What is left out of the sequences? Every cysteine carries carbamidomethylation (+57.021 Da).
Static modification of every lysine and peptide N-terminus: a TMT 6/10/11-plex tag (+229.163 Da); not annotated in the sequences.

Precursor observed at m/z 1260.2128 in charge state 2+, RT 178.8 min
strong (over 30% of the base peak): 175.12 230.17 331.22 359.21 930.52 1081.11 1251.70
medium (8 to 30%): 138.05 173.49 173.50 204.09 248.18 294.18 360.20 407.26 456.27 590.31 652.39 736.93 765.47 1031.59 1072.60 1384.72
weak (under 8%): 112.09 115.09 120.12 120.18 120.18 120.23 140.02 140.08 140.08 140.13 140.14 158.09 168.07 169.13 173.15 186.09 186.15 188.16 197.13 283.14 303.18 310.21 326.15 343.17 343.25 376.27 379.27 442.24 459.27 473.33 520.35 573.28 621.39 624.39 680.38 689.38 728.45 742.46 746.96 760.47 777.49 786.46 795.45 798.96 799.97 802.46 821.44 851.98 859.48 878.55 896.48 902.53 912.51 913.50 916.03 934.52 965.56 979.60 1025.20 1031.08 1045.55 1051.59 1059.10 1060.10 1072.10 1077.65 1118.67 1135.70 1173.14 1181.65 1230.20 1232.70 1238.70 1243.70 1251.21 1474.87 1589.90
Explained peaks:
1081.11 y19++
930.52 y8
359.21 b1
230.17 whole tag
175.12 y1
1251.70 precursor-NH3++
331.22 a1
1072.60 y19-NH3++
407.26 internal PPVL
456.27 b2
1384.72 y12
765.47 b5
652.39 b4
590.31 y5
294.18 internal PPV
1031.59 b16++ isotope
360.20 y3
1045.55 y9
343.17 y3-NH3
965.56 b15++
1589.90 b12
442.24 y4-NH3
310.21 internal PVL
878.55 b6
624.39 a4
795.45 b12++
1031.08 b16++
916.03 b14++
459.27 y4
520.35 internal PPVLI
1135.70 b8
1251.21 precursor-H2O++
197.13 internal PV
1072.10 b17-NH3++
158.09 y1-NH3
1118.67 b8-NH3
573.28 y5-NH3
186.09 internal GQ
689.38 y6
821.44 y14++
112.09 imm(R-NH3)
802.46 y7
621.39 internal PPVLIT
979.60 b7
859.48 b13++
1474.87 b11
934.52 y16++
169.13 internal PV-CO
303.18 y2
Leading candidate: EPPVLITRPLEDQLVMVGQR
Confidence: firm, 99%
Mods: only the fixed ones | Calculated mass: 2518.4144 Da | Precursor error: -1.3 ppm | Bonds covered: 16 of 19 | Precursor neutral mass: 2518.411 Da

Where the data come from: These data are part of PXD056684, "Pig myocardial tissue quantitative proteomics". Species: Sus scrofa domesticus. Digested with trypsin. For these measurements the instrument was Orbitrap Fusion and fragmentation was done by HCD.